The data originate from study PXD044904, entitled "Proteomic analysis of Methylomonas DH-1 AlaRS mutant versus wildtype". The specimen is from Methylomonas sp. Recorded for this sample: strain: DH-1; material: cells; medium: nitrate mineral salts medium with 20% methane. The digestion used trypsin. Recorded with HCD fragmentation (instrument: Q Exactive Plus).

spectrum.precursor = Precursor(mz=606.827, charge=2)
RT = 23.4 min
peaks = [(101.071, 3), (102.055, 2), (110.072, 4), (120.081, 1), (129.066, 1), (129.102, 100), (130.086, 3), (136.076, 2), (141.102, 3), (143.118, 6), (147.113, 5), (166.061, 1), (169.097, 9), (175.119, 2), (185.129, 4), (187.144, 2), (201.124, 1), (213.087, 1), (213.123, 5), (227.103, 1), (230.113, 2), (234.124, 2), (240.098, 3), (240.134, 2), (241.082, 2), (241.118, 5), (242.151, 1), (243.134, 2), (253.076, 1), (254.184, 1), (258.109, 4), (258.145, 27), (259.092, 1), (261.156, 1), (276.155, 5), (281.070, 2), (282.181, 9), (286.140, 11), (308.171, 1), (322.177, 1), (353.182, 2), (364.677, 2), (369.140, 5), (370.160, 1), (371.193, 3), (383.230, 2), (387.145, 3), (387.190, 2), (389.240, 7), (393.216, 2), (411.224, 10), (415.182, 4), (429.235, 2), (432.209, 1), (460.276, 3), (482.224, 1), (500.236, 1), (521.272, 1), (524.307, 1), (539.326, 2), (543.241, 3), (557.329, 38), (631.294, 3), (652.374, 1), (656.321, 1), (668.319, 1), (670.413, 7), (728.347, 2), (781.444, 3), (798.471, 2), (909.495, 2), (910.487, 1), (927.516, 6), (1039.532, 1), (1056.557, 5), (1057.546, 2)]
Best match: [+57.0215]-VEEQLPALEK
Chance of being right: 0.90
Modifications: carbamidomethylation on the N-terminus | Theoretical neutral mass: 1211.6398 Da | Matched intensity: 79% | Backbone bonds with an ion: 9 of 9 | Measured neutral mass: 1211.639 Da | Order not fixed by the main ion series: none
Peak assignments:
mz,ion
129.10,a1
557.33,y5
258.15,a2
286.14,b2
411.22,int. PALE
169.10,int. PA
282.18,int. LPA
670.41,y6
389.24,y3
927.52,y8
147.11,y1
276.16,y2
1056.56,y9
258.11,int. EQ
185.13,int. AL
415.18,b3
240.10,int. EQ-18
101.07,immonium Q
543.24,b4
781.44,y7-17
130.09,y1-17
141.10,int. PA-28
460.28,y4
371.19,int. EQL
102.06,immonium E
230.11,int. EQ-28
243.13,int. LE
798.47,y7
353.18,int. EQL-18
387.19,a3
241.08,int. EE-18
909.50,y8-18
656.32,b5
259.09,int. EE
910.49,y8-17
1039.53,y9-17
242.15,int. QL
500.24,int. EEQL